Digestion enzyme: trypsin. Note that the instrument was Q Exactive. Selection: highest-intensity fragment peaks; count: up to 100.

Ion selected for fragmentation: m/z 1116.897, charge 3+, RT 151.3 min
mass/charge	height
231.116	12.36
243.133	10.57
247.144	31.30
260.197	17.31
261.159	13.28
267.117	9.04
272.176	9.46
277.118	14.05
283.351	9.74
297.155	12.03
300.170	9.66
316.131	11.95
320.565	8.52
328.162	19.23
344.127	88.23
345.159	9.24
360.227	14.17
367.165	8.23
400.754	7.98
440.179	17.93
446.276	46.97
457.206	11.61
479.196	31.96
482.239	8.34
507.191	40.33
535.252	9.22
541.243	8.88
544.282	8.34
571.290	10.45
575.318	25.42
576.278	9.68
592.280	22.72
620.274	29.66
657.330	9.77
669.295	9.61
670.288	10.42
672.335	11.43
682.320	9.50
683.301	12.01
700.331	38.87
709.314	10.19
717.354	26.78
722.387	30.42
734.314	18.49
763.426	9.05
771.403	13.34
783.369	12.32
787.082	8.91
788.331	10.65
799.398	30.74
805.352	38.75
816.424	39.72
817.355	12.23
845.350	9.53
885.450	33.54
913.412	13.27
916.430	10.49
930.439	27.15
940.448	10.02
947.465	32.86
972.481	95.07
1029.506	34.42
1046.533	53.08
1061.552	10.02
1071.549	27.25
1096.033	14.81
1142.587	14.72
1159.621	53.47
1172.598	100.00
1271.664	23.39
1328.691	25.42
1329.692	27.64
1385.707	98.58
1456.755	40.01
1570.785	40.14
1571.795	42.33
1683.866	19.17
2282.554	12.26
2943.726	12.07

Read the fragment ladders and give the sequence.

The neutral mass calculated from the precursor m/z 1116.897 and charge 3+ is 3347.669 Da.

y series, read from the C-terminus, beginning at water plus a proton (19.018):
y2 260.197: +241.179 = perhaps K + L/I (order unknown)
y3 446.276: +186.079 = W
y4 575.318: +129.042 = E
y5 722.387: +147.069 = F
y6 885.450: +163.063 = Y
y7 972.481: +87.031 = S
y8 1071.549: +99.068 = V
y9 1172.598: +101.049 = T
y10 1271.664: +99.066 = V
y11 1328.691: +57.027 = G
y12 1385.707: +57.016 = G
y13 1456.755: +71.048 = A
y14 1570.785: +114.030 = N
y15 1683.866: +113.081 = L/I
Step from the final y ion to the whole peptide (MH+): 1664.81 = a gap, not read here

b series from the N-terminal end, starting value H+ (1.007):
b2 247.144: +246.137 = perhaps F + V (order unknown)
b3 360.227: +113.083 = L/I
b? 717.354: +357.127 = a gap, not read here
b? 816.424: +99.070 = V
b? 947.465: +131.041 = M
b? 1046.533: +99.068 = V
b? 1159.621: +113.088 = L/I

The complement of y 1683.866 lies 506.20 from b 1159.621: a gap, not read here

The steps fix [246.137]L[357.127]VMVL[506.20]LNAGGVTVSYFEW[241.179], where a mass stands for residues that they leave open. Read L as L or I.

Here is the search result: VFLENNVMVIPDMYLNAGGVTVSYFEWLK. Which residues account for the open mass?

246.137: VF, 246.137 by calculation
357.127: ENN, 357.128 by calculation
506.20: PDMY, 506.184 by calculation
241.179: LK, 241.179 by calculation
Total: 3347.661 Da calculated, 3347.669 Da from the precursor.

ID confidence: very strong, 99%
Identified fragments: 231.12 internal-VM, 243.13 internal-LE, 247.14 b2, 260.20 y2, 261.16 internal-FL, 272.18 internal-WL-CO, 277.12 internal-FE, 300.17 internal-WL, 316.13 internal-EW, 328.16 internal-NNV, 344.13 internal-PDM, 345.16 internal-NVM, 360.23 b3, 440.18 internal-YFE, 446.28 y3, 457.21 internal-ENNV, 507.19 internal-PDMY, 575.32 y4, 576.28 internal-FEWL, 620.27 internal-PDMYL, 700.33 b6-NH3, 717.35 b6, 722.39 y5, 734.31 internal-PDMYLN, 799.40 b7-NH3, 816.42 b7, 885.45 y6, 930.44 b8-NH3, 947.47 b8, 972.48 y7, 1029.51 b9-NH3, 1046.53 b9, 1071.55 y8, 1142.59 b10-NH3, 1159.62 b10, 1172.60 y9, 1271.66 y10, 1328.69 y11, 1329.69 y11 isotope, 1385.71 y12, 1456.76 y13, 1570.79 y14, 1571.80 y14 isotope, 1683.87 y15